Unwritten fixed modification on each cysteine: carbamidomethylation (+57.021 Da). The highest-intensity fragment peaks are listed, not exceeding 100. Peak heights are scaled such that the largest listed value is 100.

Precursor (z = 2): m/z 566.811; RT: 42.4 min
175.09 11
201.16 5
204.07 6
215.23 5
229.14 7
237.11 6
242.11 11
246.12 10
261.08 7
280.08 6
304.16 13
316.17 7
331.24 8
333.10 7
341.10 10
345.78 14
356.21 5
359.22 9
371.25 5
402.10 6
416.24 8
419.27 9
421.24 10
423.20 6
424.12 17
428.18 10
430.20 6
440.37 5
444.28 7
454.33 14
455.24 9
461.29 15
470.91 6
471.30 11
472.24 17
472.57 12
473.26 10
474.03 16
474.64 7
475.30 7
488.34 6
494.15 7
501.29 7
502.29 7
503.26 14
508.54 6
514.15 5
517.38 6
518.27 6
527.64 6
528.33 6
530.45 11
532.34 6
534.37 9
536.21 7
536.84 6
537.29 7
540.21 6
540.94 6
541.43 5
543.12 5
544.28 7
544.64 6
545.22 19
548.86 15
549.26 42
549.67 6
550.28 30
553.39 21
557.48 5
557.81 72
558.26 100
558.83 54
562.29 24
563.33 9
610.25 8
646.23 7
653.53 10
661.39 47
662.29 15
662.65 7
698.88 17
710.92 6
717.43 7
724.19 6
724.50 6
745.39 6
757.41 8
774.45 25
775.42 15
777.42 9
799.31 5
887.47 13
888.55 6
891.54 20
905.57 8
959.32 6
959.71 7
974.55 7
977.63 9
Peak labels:
- y2, 204.07
- y3, 333.10
- y4, 461.29
- y5, 562.29
- y6, 661.39
- y7, 774.45
- y8, 887.47
- y9, 974.55
- b3, 246.12
- b4, 359.22
- b5, 472.24
- y3-NH3, 316.17
- y5-H2O, 544.28
- y7-NH3, 757.41
- b4-H2O, 341.10
- b5-H2O, 454.33
- b6-H2O, 553.39
- a4 or y6++, 331.24
- parent-H2O++, 558.26
- y5 M+1, 563.33
- y6 M+1, 662.29
- y7 M+1, 775.42
- y8 M+1, 888.55
Peptide call: TGSLLVTQEGK
Reliability: secure
Modified residues: none; Explained intensity: 33%; Protein: CBS domain-containing protein (AB1Y20_004148, A0AB34J731); Protein positions: 70-80; Protein's organism: Prymnesium parvum; Observed mass: 1131.607 Da

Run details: Organism of origin: Prymnesium parvum. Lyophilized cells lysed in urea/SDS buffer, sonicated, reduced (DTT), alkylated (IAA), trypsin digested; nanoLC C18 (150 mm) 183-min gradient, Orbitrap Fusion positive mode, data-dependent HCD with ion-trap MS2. Protease for the digest: trypsin. Setup: Orbitrap Fusion, CID. Fragment tolerance: 0.5 m/z.